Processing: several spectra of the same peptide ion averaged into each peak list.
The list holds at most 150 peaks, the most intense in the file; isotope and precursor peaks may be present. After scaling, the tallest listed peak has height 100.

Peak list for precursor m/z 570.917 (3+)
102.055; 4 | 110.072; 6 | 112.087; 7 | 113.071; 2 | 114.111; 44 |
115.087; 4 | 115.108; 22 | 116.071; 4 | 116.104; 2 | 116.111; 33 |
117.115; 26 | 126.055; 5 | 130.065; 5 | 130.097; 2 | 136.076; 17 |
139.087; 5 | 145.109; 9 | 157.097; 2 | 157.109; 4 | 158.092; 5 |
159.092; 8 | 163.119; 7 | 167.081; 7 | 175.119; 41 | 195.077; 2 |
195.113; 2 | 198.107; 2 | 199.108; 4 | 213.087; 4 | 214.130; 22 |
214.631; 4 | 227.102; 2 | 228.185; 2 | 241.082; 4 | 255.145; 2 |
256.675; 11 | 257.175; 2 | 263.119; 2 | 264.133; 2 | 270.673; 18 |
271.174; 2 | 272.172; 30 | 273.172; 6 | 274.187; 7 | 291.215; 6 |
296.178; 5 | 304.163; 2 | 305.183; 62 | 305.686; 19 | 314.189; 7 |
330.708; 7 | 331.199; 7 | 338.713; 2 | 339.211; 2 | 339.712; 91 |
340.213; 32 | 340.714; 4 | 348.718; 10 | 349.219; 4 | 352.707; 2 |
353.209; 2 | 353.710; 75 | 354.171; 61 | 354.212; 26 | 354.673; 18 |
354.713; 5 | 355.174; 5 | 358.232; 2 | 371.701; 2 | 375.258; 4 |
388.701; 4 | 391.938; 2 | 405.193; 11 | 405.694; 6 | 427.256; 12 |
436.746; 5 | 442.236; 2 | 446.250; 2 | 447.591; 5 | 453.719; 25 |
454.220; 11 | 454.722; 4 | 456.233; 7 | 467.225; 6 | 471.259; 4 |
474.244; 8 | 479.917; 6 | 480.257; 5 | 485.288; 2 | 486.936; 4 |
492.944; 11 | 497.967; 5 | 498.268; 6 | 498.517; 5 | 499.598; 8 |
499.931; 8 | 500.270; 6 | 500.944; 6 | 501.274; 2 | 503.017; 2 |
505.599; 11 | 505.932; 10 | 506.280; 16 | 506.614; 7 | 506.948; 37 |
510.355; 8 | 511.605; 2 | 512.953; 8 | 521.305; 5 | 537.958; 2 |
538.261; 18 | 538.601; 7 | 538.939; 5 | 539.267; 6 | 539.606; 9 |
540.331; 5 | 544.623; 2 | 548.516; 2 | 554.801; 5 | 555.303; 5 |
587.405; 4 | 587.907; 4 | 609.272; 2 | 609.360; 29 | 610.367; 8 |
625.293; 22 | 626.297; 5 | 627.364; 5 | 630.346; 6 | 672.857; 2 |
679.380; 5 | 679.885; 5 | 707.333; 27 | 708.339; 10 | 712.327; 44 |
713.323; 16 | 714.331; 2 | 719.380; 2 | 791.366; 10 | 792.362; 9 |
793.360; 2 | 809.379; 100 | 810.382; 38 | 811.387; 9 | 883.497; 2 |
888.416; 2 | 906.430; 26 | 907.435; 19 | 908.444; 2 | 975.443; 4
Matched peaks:
y1 +R: 175.119
y2 +E: 304.163
y3 +Y: 467.225
y4 +A: 538.261
y5 +S: 625.293
y6 +S: 712.327
y7 +P: 809.379
y7^2: 405.193
y8 +P: 906.430
y8^2: 453.719
b2 +[+144.1021]-RG: 358.232
b3^2 +S[+79.9663]: 263.119
y1-H2O: 157.109
y1-NH3: 158.092
y7-H2O: 791.366
y8-H2O: 888.416
b3-H3PO4: 427.256
b3-H3PO4^2: 214.130
b4-H3PO4^2: 270.673
b5-H3PO4: 707.333
b5-H3PO4^2: 354.171
int(PP): 195.113
Imm-E: 102.055
Imm-R-NH3: 112.087
Imm-Y: 136.076
tag ion: 145.109
reporter: 114.111
reporter: 115.108
reporter: 116.104
reporter: 116.111
reporter: 117.115
b3-H3PO4^2 13C: 214.631
b4-H3PO4^2 13C: 271.174
b5-H3PO4^2 13C: 354.673
b5-H3PO4^2 13C2: 355.174
y7^2 13C: 405.694
y8^2 13C: 454.220
y8^2 13C2: 454.722
y4 13C: 539.267
y5 13C: 626.297
b5-H3PO4 13C: 708.339
y6 13C: 713.323
y6 13C2: 714.331
y7-H2O 13C: 792.362
y7-H2O 13C2: 793.360
y7 13C: 810.382
y7 13C2: 811.387
y8 13C: 907.435
y8 13C2: 908.444
Leading candidate: [+144.1021]-RGS[+79.9663]LS[+79.9663]PPSSAYER (confidence 99%)
Mods: an iTRAQ 4-plex tag on the N-terminus, phosphorylation on S3 and phosphorylation on S5 | Molecular formula: C63[13C]3H109N20[15N]O28P2 | Calculated monoisotopic mass: 1709.7297 Da | Bonds covered: 10 of 12 | From protein: Histone-lysine N-methyltransferase SETD2 (Setd2, E9Q5F9) | Protein positions: 2051-2063

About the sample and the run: The material is from Mus musculus. Precursor fragmentation: HCD.